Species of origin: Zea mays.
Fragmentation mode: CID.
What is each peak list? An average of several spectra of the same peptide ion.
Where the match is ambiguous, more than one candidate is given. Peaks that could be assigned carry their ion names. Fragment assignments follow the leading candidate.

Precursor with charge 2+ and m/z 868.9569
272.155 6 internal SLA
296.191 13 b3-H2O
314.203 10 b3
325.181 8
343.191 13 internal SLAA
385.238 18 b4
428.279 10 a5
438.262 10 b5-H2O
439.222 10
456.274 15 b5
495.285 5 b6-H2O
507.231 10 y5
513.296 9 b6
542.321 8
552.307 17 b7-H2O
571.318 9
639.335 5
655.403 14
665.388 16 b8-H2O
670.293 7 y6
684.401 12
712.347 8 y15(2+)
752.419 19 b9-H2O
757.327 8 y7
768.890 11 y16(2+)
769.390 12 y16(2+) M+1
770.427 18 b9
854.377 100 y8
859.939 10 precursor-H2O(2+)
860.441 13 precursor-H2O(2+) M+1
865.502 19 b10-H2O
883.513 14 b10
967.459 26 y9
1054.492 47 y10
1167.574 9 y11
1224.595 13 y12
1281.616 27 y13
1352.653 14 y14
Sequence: LSLAAGGLSLPSYSDSAK (secure, 99%)
Cleavages seen: 12 of 17
Order not shown by the fragments: L1-S2, S14-K18